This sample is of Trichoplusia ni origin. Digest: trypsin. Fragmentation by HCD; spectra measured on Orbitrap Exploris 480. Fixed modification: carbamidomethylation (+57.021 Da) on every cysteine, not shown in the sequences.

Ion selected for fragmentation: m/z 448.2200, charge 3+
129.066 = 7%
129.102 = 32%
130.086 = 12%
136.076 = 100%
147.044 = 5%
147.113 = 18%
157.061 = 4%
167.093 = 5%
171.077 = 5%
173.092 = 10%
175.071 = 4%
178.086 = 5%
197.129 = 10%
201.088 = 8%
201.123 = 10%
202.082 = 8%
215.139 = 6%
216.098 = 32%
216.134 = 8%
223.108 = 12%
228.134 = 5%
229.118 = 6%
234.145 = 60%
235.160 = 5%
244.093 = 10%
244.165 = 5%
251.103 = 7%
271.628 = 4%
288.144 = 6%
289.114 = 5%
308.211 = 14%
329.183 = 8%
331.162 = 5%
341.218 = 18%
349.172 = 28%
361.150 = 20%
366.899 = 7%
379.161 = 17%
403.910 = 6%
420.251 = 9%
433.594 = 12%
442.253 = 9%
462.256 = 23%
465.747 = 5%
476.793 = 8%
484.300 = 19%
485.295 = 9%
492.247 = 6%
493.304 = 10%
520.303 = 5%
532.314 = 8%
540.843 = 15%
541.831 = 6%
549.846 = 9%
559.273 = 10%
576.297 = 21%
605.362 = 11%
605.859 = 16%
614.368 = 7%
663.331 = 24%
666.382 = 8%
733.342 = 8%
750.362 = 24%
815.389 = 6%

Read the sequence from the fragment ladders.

Taking the precursor at m/z 448.2200 with its charge of 3+, we get a neutral mass of 1341.638 Da.

y series (read from the C-terminus; start 19.018, water plus a proton):
y1 147.113: +128.095 = K
y2 234.145: +87.032 = S
y3 349.172: +115.027 = D
y4 462.256: +113.084 = L/I
y5 576.297: +114.041 = N
y6 663.331: +87.034 = S
y7 750.362: +87.031 = S
Step from the last y ion to MH+: 592.28 = a gap, not read here

b series, reading in from the N-terminus, initial value a proton (1.007):
b2 251.103: +250.096 = possibly S + Y (order not shown)
b3 379.161: +128.058 = Q
b4 492.247: +113.086 = L/I

b 492.247 plus y 750.362 differs from the neutral mass plus two protons by 101.04 = T

Reading, N- to C-terminus: {250.096}QLTSSNLDSK (unresolved stretches are given as masses). I and L are not distinguished.

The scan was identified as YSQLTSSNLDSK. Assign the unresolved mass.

YS weighs 250.095, for the gap of 250.096.
Calculated mass 1341.641 Da; observed 1341.638 Da.

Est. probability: 0.99
Marked peaks:
129.102 → y1-H2O
130.086 → y1-NH3
136.076 → imm. Y
147.113 → y1
157.061 → int(SS-H2O)
175.071 → int(SS)
197.129 → int(LT-H2O)
201.123 → int(LD-CO)
202.082 → int(SN)
215.139 → int(LT)
216.098 → int(SQ)
216.134 → y2-H2O
223.108 → a2
228.134 → int(NL)
229.118 → int(LD)
234.145 → y2
251.103 → b2
289.114 → int(SSN)
329.183 → int(SQL)
331.162 → y3-H2O
349.172 → y3
361.150 → b3-H2O
379.161 → b3
462.256 → y4
492.247 → b4
559.273 → y5-NH3
576.297 → y5
663.331 → y6
733.342 → y7-NH3
750.362 → y7